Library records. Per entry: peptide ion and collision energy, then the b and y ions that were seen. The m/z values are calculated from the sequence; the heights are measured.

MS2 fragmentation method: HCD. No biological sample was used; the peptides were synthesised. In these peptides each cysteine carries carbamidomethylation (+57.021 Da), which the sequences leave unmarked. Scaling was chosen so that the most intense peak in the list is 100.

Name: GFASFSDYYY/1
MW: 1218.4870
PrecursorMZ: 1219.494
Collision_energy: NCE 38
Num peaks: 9
182.0812 5 y1
205.0972 100 b2
276.1343 42 b3
363.1663 20 b4
508.2078 10 y3
597.2667 2 b6
623.2347 3 y4
710.2668 2 y5
857.3352 2 y6

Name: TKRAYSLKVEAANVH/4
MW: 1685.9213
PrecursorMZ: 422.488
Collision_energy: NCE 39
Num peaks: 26
156.0768 100 y1
193.6292 1 b3²⁺
220.6162 1 y4²⁺
230.1499 1 b2
255.1452 14 y2
310.6794 1 b5²⁺
354.1954 1 b6²⁺
369.1881 7 y3
370.1903 1 y7²⁺
386.2510 4 b3
410.7374 3 b7²⁺
434.2378 1 y8²⁺
440.2252 9 y4
457.2881 2 b4
474.7849 2 b8²⁺
511.2623 7 y5
524.3191 3 b9²⁺
588.8404 1 b10²⁺
620.3515 3 b5
624.3589 1 b11²⁺
640.3049 4 y6
707.3835 4 b6
739.3734 2 y7
820.4676 9 b7
948.5625 2 b8
1047.6310 1 b9

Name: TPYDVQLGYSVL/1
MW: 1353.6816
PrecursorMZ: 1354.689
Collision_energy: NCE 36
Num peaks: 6
199.1077 17 b2
362.1711 18 b3
477.1980 100 b4
576.2664 30 b5
704.3250 10 b6
817.4091 2 b7

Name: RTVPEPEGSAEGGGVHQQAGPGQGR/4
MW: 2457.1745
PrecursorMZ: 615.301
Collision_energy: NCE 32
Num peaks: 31
175.1190 5 y1
232.1404 3 y2
257.6403 6 y5²⁺
286.1510 4 y6²⁺
340.6899 4 b6²⁺
357.2245 7 b3
360.1990 3 y3
433.7220 3 b8²⁺
477.2380 6 b9²⁺
514.2732 16 y5
518.2576 19 y10²⁺
567.7917 4 y11²⁺
571.2947 21 y6
583.3198 42 b5
596.3025 6 y12²⁺
624.8132 12 y13²⁺
642.3318 16 y7
653.3240 100 y14²⁺
700.3349 5 b22³⁺
717.8453 60 y15²⁺
753.3638 31 y16²⁺
770.3904 10 y8
796.8798 11 y17²⁺
809.4152 8 b7
825.3906 20 y18²⁺
866.4366 7 b8
889.9119 4 y19²⁺
898.4490 11 y9
938.4382 4 y20²⁺
953.4687 3 b9
1035.5078 5 y10

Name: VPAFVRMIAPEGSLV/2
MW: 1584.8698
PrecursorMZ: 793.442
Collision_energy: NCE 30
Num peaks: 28
118.0863 2 y1
197.1284 14 b2
231.1703 21 y2
268.1656 8 b3
318.2024 2 y3
375.2238 2 y4
415.2340 9 b4
493.2862 7 b9²⁺
514.3024 2 b5
541.8126 3 b10²⁺
601.3192 52 y6
606.3339 15 b11²⁺
634.8446 14 b12²⁺
670.4035 5 b6
672.3563 19 y7
678.3607 22 b13²⁺
743.9080 3 y14²⁺
801.4440 7 b7
914.5281 39 b8
985.5652 100 b9
1072.5819 8 y10
1171.6504 6 y11
1211.6605 14 b11
1268.6820 10 b12
1318.7188 6 y12
1355.7140 32 b13
1389.7559 10 y13
1486.8086 4 y14

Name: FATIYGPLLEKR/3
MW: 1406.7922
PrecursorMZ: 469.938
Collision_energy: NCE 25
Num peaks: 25
152.1106 1 y2²⁺
175.1190 2 y1
216.6319 1 y3²⁺
219.1128 29 b2
273.1739 1 y4²⁺
303.2139 9 y2
320.1605 9 b3
329.7159 1 y5²⁺
378.2423 14 y6²⁺
406.7531 25 y7²⁺
432.2565 6 y3
488.2847 100 y8²⁺
544.8268 27 y9²⁺
545.3406 18 y4
595.3506 78 y10²⁺
630.8691 26 y11²⁺
653.3293 1 b6
658.4246 3 y5
750.3821 1 b7
755.4774 9 y6
812.4988 16 y7
863.4662 1 b8
975.5622 19 y8
976.5502 9 b9
1088.6462 1 y9

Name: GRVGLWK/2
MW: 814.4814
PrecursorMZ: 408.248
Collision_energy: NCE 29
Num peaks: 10
147.1128 50 y1
214.1299 5 b2
313.1983 2 b3
333.1921 16 y2
335.1952 4 b6²⁺
370.2197 10 b4
483.3038 100 b5
503.2976 4 y4
602.3661 6 y5
669.3831 57 b6

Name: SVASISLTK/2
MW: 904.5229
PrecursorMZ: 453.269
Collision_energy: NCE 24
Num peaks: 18
147.1128 1 y1
187.1077 42 b2
248.1605 2 y2
258.1448 6 b3
281.1840 1 y5²⁺
324.7000 1 y6²⁺
345.1768 1 b4
360.2185 3 y7²⁺
361.2445 1 y3
409.7527 1 y8²⁺
448.2766 5 y4
458.2609 1 b5
545.2930 1 b6
561.3607 5 y5
648.3926 18 y6
658.3770 1 b7
719.4298 100 y7
818.4982 1 y8

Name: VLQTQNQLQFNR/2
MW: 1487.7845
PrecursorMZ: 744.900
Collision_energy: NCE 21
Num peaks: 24
175.1190 15 y1
213.1598 17 b2
289.1619 26 y2
341.2183 39 b3
436.2303 56 y3
442.2660 15 b4
524.2701 1 y8²⁺
564.2889 53 y4
570.3246 24 b5
574.7940 6 y9²⁺
638.8233 100 y10²⁺
677.3729 27 y5
684.3675 12 b6
695.3653 20 y11²⁺
805.4315 16 y6
812.4261 15 b7
919.4744 52 y7
925.5101 26 b8
1047.5330 23 y8
1053.5687 27 b9
1148.5807 59 y9
1200.6372 11 b10
1276.6393 10 y10
1314.6801 7 b11

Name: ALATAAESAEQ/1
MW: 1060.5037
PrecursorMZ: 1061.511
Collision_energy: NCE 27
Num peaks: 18
147.0764 16 y1
185.1284 6 b2
256.1656 15 b3
276.1190 22 y2
347.1561 11 y3
357.2133 29 b4
428.2504 71 b5
434.1881 26 y4
499.2875 79 b6
563.2308 38 y5
628.3301 100 b7
634.2679 47 y6
705.3050 21 y7
715.3621 66 b8
786.3992 49 b9
806.3527 18 y8
877.3898 11 y9
915.4418 61 b10